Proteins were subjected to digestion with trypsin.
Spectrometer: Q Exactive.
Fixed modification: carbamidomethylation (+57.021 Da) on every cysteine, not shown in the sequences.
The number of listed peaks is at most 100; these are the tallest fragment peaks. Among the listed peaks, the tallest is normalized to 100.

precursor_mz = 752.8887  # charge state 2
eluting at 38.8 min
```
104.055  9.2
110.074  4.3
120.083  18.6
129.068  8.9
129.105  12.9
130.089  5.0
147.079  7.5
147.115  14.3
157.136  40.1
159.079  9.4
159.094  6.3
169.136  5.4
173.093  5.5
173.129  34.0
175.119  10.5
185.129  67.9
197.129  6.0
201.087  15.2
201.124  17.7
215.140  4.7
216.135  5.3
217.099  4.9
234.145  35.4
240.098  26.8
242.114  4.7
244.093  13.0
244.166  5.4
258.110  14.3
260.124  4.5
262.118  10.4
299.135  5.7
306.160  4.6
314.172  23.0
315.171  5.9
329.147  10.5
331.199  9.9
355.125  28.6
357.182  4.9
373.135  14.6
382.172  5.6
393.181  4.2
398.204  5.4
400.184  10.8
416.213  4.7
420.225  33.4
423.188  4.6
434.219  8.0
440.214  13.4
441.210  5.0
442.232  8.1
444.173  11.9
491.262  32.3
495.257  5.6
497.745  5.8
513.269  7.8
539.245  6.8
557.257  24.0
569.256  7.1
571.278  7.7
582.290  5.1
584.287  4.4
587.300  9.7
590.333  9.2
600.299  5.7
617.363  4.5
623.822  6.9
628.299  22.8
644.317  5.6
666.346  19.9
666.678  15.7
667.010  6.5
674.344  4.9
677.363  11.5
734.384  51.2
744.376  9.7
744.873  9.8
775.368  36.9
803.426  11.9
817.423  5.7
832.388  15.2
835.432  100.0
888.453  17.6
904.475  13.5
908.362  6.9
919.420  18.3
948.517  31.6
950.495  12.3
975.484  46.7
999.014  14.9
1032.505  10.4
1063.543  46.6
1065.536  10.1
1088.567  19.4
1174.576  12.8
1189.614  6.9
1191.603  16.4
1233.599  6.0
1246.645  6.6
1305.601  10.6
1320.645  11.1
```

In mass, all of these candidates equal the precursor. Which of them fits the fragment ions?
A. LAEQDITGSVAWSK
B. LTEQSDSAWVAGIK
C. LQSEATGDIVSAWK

Candidate A, LAEQDITGSVAWSK. Per candidate, the matched b and y ions number 16 for A, 3 for B and 3 for C.

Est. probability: 0.99
Marked peaks:
- y(8), 835.432
- b(2), 185.129
- y(7), 734.384
- y(10), 1063.543
- a(2), 157.136
- y(2), 234.145
- y(3), 420.225
- y(4), 491.262
- y(9), 948.517
- internal-EQD-H2O, 355.125
- internal-EQ-H2O, 240.098
- b(5), 557.257
- b(3), 314.172
- y(11), 1191.603
- internal-AE, 201.087
- internal-EQD, 373.135
- internal-EQ, 258.110
- y(1), 147.115
- internal-QD, 244.093
- y(1)-H2O, 129.105
- y(11)-NH3, 1174.576
- internal-AEQD, 444.173
- y(6), 677.363
- y(12), 1320.645
- internal-AEQ, 329.147
- precursor-NH3 2+ iso1, 744.873
- y(11)-H2O 2+, 587.300
- precursor-NH3 2+, 744.376
- internal-TG, 159.079
- y(5), 590.333
- b(4), 442.232
- b(5)-H2O, 539.245
- Imm-W, 159.094
- internal-IT-H2O, 197.129
- internal-GSVA, 315.171
- y(8)-H2O, 817.423
- internal-AE-CO, 173.093
- y(2)-H2O, 216.135
- y(1)-NH3, 130.089
- internal-QDI, 357.182
- internal-IT, 215.140
Apparently also in the isolation window: FNPPVVENKDDVTGEELTVR, 3+, precursor 753.38. Ions: y(1) 175.119, b(2) 262.118, y(5) 617.363, y(7) 803.426, y(8) 904.475, y(11) 1233.599